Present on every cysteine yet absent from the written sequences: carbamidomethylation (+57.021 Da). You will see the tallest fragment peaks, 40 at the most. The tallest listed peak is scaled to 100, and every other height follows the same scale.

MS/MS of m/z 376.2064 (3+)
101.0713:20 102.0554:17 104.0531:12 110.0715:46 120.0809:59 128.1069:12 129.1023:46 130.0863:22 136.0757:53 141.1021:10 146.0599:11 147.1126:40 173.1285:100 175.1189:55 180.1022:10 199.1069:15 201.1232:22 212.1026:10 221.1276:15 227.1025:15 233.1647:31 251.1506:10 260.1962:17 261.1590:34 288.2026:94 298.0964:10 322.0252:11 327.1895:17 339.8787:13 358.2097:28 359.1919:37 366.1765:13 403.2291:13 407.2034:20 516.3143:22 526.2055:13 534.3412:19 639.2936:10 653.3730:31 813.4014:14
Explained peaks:
mz,ion
175.1189,y1 +R
288.2026,y2 +I
403.2291,y3 +D
516.3143,y4 +L
653.3730,y5 +H
327.1895,y5^2
813.4014,y6 +C
407.2034,y6^2
201.1232,b2 +TV
173.1285,a2
251.1506,int HL
298.0964,int CH
366.1765,int HLD
526.2055,int CHLD
110.0715,H immonium
Top hit: TVICHLDIR (99%)
Monoisotopic mass: 1125.5965 Da
Matched intensity: 46%
Backbone bonds with an ion: 7 of 8
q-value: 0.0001
From protein: R3H and coiled-coil domain-containing protein 1 (R3hcc1, Q8BSI6)
Taxon: Mus musculus
Measured neutral mass: 1125.597 Da

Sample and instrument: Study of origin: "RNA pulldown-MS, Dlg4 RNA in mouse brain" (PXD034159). Sample organism: Mus musculus. Sample details: material: brain lysate; extract: RNA pulldown eluate (biotin elution). Cleavage enzyme: trypsin. Analysis was carried out on Q Exactive HF.